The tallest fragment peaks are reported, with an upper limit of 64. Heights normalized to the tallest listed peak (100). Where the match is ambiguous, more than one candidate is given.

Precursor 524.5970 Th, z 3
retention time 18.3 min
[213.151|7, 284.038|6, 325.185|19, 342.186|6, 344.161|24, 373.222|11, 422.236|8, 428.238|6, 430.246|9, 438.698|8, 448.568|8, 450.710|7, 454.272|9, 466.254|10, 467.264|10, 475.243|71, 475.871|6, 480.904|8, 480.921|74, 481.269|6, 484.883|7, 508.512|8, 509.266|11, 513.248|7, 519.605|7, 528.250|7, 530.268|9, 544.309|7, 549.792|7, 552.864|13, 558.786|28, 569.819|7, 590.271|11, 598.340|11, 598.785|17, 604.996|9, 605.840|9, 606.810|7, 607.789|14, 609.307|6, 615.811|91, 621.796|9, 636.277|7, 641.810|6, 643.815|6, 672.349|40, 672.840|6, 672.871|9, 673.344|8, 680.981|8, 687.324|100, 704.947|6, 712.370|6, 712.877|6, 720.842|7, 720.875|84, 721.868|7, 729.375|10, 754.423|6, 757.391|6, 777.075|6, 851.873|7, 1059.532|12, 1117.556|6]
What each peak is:
ion	m/z
b3	342.186
y5^2	344.161
int. PFK	373.222
int. GPFK	430.246
y11^3	448.568
y3	475.243
y12^3	480.921
b5	513.248
y9^2	558.786
y4	590.271
y10^2	615.811
y11^2	672.349
y5	687.324
y12^2	720.875
y8	1059.532
Sequences that fit: {"MPINGPFKPDHYR": 0.99}
Modified residues: none | Formula: C72H106N20O18S | Error: -1.5 ppm | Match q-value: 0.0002 | Precursor neutral mass: 1570.769 Da | Order not fixed by the main ion series: P6-K8, H11-R13

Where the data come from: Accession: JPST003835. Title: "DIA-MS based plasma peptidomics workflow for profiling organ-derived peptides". The specimen is from Mus musculus. Sample details: material: pancreas; extract: endogenous peptide extract. The peptides were not produced by a protease digestion step. Acquisition was done on timsTOF HT.